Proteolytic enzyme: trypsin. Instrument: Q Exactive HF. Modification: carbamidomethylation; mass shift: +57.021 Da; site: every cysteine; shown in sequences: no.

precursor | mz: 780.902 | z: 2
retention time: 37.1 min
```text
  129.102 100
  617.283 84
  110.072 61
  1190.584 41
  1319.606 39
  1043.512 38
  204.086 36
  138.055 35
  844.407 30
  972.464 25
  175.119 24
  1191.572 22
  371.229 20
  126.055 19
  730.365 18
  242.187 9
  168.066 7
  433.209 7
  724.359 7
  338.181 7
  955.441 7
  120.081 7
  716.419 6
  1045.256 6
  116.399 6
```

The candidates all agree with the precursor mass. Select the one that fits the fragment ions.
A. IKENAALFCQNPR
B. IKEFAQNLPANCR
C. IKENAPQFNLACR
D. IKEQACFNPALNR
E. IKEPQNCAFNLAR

Selected: B, IKEFAQNLPANCR. The number of matched b and y ions is 6 for A, 11 for B, 6 for C, 7 for D and 6 for E.

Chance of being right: 99%
Peak labels: 120.081 (Imm-F), 175.119 (y1), 242.187 (b2), 371.229 (b3), 617.283 (y5), 724.359 (y12 2+), 730.365 (y6), 844.407 (y7), 955.441 (y8-NH3), 972.464 (y8), 1043.512 (y9), 1190.584 (y10), 1319.606 (y11)